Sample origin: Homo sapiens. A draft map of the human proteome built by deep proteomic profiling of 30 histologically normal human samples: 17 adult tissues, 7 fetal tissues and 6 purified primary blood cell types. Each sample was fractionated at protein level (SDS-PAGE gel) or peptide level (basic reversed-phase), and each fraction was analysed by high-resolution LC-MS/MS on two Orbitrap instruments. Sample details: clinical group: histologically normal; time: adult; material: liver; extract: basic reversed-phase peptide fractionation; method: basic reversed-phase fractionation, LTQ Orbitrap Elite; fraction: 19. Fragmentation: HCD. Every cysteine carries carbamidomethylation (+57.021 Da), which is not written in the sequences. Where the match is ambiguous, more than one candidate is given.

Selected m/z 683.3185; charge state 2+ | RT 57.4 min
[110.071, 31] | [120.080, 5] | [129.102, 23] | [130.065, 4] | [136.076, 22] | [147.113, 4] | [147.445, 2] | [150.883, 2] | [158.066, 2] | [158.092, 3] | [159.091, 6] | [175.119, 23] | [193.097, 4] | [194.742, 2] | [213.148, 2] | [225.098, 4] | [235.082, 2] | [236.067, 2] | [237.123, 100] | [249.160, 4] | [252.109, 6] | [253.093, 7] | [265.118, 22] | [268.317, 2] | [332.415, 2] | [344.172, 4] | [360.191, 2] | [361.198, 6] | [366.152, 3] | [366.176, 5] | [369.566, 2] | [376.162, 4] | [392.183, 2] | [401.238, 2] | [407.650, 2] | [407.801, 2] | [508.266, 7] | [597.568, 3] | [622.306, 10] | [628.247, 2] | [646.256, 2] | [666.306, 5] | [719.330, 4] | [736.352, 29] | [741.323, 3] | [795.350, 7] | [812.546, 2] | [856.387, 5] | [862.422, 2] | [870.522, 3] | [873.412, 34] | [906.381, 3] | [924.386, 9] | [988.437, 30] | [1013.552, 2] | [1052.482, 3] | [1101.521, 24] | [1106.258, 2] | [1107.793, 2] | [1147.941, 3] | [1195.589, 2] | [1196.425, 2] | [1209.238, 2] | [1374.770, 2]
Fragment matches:
175.119 → y1
361.198 → y2
508.266 → y3
622.306 → y4
736.352 → y5
873.412 → y6
988.437 → y7
1101.521 → y8
265.118 → b2
158.092 → y1-17
344.172 → y2-17
719.330 → y5-17
856.387 → y6-17
360.191 → b3-18
237.123 → a2
225.098 → internal DH-28
252.109 → internal HN
253.093 → internal DH
366.152 → internal HNN
366.176 → internal LDH
376.162 → internal NNF
392.183 → internal YLD
110.071 → Imm-H
120.080 → Imm-F
136.076 → Imm-Y
159.091 → Imm-W
Match: TYLDHNNFWR
Conf.: 99%
PTMs: none
Chemical formula: C63H84N18O17
Calculated monoisotopic mass: 1364.6262 Da
Precursor mass error: -2.7 ppm
Intensity explained: 75%
Bonds covered: 8 of 9
Order not fixed by the main ion series: T1-Y2